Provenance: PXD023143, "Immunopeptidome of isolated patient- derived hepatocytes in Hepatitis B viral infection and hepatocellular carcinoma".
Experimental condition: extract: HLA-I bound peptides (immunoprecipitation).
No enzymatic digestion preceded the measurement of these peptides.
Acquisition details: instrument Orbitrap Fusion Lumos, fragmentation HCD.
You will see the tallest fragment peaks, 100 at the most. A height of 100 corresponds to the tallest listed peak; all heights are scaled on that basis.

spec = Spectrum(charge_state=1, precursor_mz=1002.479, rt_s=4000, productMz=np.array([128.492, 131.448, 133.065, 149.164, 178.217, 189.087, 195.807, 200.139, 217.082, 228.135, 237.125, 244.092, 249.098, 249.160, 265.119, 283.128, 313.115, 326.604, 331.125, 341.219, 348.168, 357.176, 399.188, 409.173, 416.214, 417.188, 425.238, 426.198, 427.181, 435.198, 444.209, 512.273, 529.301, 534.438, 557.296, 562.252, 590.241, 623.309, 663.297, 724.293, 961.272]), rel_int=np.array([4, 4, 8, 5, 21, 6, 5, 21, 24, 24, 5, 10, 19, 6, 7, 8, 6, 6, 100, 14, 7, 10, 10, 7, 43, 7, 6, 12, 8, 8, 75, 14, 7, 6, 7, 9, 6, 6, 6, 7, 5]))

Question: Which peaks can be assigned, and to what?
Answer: 283.128 y2 +TY, 217.082 b2 +SE, 331.125 b3 +N, 444.209 b4 +L, 557.296 b5 +I, 265.119 y2-18, 426.198 b4-18, 427.181 b4-17, 189.087 a2, 416.214 a4, 529.301 a5, 200.139 int NL-28, 228.135 int NL, 244.092 int EN, 341.219 int NLI, 357.176 int ENL

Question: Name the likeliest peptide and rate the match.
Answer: SENLIYTY [secure]